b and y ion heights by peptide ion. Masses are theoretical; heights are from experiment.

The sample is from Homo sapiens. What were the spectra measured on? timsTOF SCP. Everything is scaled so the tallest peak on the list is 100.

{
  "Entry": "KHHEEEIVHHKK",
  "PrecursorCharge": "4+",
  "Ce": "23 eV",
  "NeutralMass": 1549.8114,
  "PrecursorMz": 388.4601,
  "data": [[266.161, 45, "b2"], [395.678, 100, "b6++"], [412.267, 47, "y3"], [445.764, 52, "y7++"], [510.285, 56, "y8++"], [549.326, 83, "y4"], [570.283, 46, "b9++"], [643.336, 12, "y10++"], [648.394, 50, "y5"], [790.348, 37, "b6"], [890.521, 6, "y7"]]
}

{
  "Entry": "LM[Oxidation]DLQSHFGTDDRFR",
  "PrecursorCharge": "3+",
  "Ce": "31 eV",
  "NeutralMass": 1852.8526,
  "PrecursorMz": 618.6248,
  "data": [[239.648, 7, "y3++"], [297.161, 31, "y4++"], [322.187, 27, "y2"], [376.154, 20, "b3"], [433.709, 20, "y7++"], [478.288, 22, "y3"], [489.238, 16, "b4"], [507.244, 30, "y8++"], [593.315, 14, "y4"], [617.296, 16, "b5"], [619.289, 100, "y10++"], [683.318, 19, "y11++"], [739.860, 16, "y12++"], [797.374, 46, "y13++"], [809.390, 12, "y6"], [841.387, 20, "b7"], [866.411, 18, "y7"], [870.892, 23, "y14++"], [1013.480, 18, "y8"]]
}

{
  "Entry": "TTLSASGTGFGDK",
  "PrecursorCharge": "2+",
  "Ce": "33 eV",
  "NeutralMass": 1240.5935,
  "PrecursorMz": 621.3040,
  "data": [[262.140, 33, "y2"], [316.187, 35, "b3"], [319.161, 35, "y3"], [403.219, 24, "b4"], [466.230, 48, "y4"], [474.256, 50, "b5"], [523.251, 39, "y5"], [561.288, 35, "b6"], [624.299, 33, "y6"], [681.320, 100, "y7"], [719.357, 30, "b8"], [768.352, 33, "y8"], [839.389, 64, "y9"], [926.421, 89, "y10"], [1039.505, 59, "y11"]]
}

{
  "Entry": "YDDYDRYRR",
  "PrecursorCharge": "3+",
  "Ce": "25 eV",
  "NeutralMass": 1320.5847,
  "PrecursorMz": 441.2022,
  "data": [[325.696, 82, "y4++"], [394.124, 7, "b3"], [464.741, 50, "y6++"], [494.283, 40, "y3"], [522.255, 100, "y7++"], [579.768, 73, "y8++"]]
}

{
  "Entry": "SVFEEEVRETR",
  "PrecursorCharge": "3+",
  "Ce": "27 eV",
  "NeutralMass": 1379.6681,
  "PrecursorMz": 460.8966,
  "data": [[276.167, 24, "y2"], [281.159, 31, "y4++"], [330.693, 40, "y5++"], [395.214, 67, "y6++"], [405.209, 23, "y3"], [459.736, 34, "y7++"], [524.257, 100, "y8++"], [561.310, 19, "y4"], [597.791, 83, "y9++"], [647.325, 20, "y10++"], [789.421, 2, "y6"]]
}

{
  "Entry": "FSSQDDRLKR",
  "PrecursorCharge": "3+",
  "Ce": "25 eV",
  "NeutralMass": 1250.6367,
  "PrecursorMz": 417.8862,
  "data": [[286.703, 100, "y4++"], [303.214, 65, "y2"], [344.217, 63, "y5++"], [401.730, 11, "y6++"], [416.298, 52, "y3"], [465.759, 64, "y7++"], [475.222, 53, "b8++"], [509.275, 61, "y8++"], [539.270, 77, "b9++"], [552.791, 100, "y9++"], [802.453, 30, "y6"]]
}

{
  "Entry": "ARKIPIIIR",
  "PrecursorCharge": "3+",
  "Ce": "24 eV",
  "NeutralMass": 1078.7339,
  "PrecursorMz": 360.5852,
  "data": [[283.692, 31, "b5++"], [288.203, 31, "y2"], [306.216, 25, "y5++"], [340.234, 37, "b6++"], [356.240, 35, "b3"], [401.287, 62, "y3"], [469.325, 100, "b4"], [514.371, 45, "y4"], [566.377, 27, "b5"], [611.424, 41, "y5"], [679.461, 19, "b6"]]
}

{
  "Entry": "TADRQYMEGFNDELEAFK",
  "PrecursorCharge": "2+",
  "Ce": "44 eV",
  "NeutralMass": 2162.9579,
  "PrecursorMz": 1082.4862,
  "data": [[444.220, 90, "b4"], [494.261, 75, "y4"], [572.279, 74, "b5"], [607.345, 41, "y5"], [735.342, 100, "b6"], [736.388, 59, "y6"], [866.383, 79, "b7"]]
}

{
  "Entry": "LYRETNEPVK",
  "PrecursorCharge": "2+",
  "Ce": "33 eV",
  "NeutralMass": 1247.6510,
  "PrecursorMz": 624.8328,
  "data": [[343.234, 100, "y3"], [433.256, 39, "b3"], [472.277, 51, "y4"], [663.346, 45, "b5"], [777.389, 59, "b6"], [816.410, 53, "y7"], [906.432, 51, "b7"], [972.511, 53, "y8"], [1102.553, 72, "b9"]]
}

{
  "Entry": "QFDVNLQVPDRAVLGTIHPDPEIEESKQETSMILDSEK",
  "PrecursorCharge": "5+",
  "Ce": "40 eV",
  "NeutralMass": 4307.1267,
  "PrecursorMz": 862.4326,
  "data": [[276.134, 37, "b2"], [363.187, 71, "y3"], [591.298, 56, "y5"], [717.357, 40, "b6"], [748.369, 48, "y13++"], [812.890, 54, "y14++"], [1023.503, 70, "y9"], [1047.001, 100, "y18++"], [1152.545, 45, "y10"]]
}

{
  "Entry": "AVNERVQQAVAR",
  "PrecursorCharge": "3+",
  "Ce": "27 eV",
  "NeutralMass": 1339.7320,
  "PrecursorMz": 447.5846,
  "data": [[246.156, 17, "y2"], [345.224, 26, "y3"], [414.198, 19, "b4"], [416.262, 18, "y4"], [463.246, 30, "b8++"], [464.278, 35, "y8++"], [498.765, 24, "b9++"], [528.799, 19, "y9++"], [544.320, 24, "y5"], [570.299, 16, "b5"], [585.821, 100, "y10++"], [635.355, 41, "y11++"], [672.379, 25, "y6"], [771.447, 16, "y7"], [797.426, 18, "b7"], [925.485, 6, "b8"], [996.522, 9, "b9"]]
}

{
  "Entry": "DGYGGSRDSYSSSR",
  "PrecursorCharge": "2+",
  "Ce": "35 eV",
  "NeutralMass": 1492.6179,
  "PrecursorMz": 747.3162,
  "data": [[349.183, 100, "y3"], [599.278, 63, "y5"], [686.310, 44, "y6"], [693.295, 56, "b7"], [801.337, 85, "y7"], [808.322, 56, "b8"]]
}

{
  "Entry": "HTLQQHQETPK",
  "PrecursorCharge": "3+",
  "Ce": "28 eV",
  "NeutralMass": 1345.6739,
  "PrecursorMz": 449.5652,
  "data": [[239.114, 38, "b2"], [244.166, 42, "y2"], [345.213, 43, "y3"], [352.198, 42, "b3"], [373.191, 100, "b6++"], [434.220, 45, "y7++"], [437.220, 44, "b7++"], [474.256, 25, "y4"], [480.257, 14, "b4"], [498.249, 10, "y8++"], [501.741, 42, "b8++"], [552.265, 78, "b9++"], [600.791, 17, "b10++"], [602.314, 20, "y5"], [605.315, 44, "y10++"], [608.315, 40, "b5"], [739.373, 25, "y6"], [745.374, 35, "b6"], [867.432, 28, "y7"]]
}